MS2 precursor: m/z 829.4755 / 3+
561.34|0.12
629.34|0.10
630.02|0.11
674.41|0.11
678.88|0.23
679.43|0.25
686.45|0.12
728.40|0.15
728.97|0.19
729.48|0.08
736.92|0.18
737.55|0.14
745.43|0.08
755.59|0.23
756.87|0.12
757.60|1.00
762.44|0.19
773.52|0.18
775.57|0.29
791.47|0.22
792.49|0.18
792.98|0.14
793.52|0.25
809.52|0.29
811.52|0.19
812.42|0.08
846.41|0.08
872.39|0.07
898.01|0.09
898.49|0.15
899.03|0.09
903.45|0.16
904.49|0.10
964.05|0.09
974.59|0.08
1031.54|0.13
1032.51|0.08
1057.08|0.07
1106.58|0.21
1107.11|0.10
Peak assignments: y5 = 561.34 | y6 +L = 674.41 | y7 +A = 745.43 | y8 +T = 846.41 | y9 +G = 903.45 | y10 +A = 974.59 | y11 +G = 1031.54 | y17 2+ = 757.60 | b11 2+ = 678.88 | b13 2+ +VG = 756.87 | b20 2+ = 1057.08 | b12 2+ or y7-NH3 = 728.40 | y9 isotope = 904.49 | y11 isotope = 1032.51
First choice: (tmtpro)-ELDVLVVGAGVVGAGTALDAVTR, very likely
PTMs: a TMTpro tag on the N-terminus
Molecular formula: C103[13C]7H189N27[15N]2O35
Calculated monoisotopic mass: 2485.4076 Da
Explained intensity: 37%
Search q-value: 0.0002
Protein: glycerol-3-phosphate dehydrogenase (KY5_4861, A0A291QDU9)
Location: 22-44
Observed mass: 2485.405 Da
Residues the ladder does not order: E1-V6, V7-V11, D19-A20, V21-R23

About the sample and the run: Source organism: Streptomyces formicae. Sample conditions: material: whole-cell biomass; medium: SFM agar; time: 5 days growth. Protease used: trypsin. Recorded with CID fragmentation (instrument: Orbitrap Eclipse). Expect fragment mass errors of up to 0.5 m/z.